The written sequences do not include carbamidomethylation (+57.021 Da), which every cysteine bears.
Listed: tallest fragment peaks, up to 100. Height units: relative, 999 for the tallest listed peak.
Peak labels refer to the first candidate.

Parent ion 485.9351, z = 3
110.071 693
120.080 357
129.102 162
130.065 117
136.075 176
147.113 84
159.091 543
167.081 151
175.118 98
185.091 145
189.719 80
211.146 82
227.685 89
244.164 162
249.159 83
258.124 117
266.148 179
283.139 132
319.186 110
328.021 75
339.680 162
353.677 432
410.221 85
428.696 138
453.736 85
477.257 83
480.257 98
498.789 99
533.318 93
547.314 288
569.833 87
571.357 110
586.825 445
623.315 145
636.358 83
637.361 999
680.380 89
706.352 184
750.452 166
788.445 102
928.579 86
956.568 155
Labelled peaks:
y1 147.11
y2 244.16
y7 637.36
y7(2+) 319.19
y8 750.45
y12(2+) 586.83
y13(2+) 636.36
b2 185.09
b7 706.35
b7(2+) 353.68
b8(2+) 410.22
y1-H2O 129.10
b2-H2O 167.08
b3-H2O 266.15
precursor-NH3(3+) 480.26
int(LP) 211.15
Imm-H 110.07
Candidate: PSVPSTHLPAGPAPK
Confidence in the match: 0.90
Also possible: none
Molecular formula: C66H106N18O19
Calculated mass: 1454.7882 Da
Precursor error: -3.2 ppm
Matched intensity: 54%
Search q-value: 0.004
Source protein: Charged multivesicular body protein 4a (CHMP4A, Q9BY43)
Position in protein: 192-206
Measured neutral mass: 1454.783 Da
Residues whose order the peaks leave open: P1-S2, P4-H7, P9-A13

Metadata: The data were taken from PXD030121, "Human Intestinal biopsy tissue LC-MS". The analysed material came from Homo sapiens. The sample: material: colon biopsy tissue; clinical group: severe ulcerative colitis; treatment: none (no infliximab history). Digestion enzyme: trypsin. Fragment spectra were generated by HCD and measured on Orbitrap Exploris 480.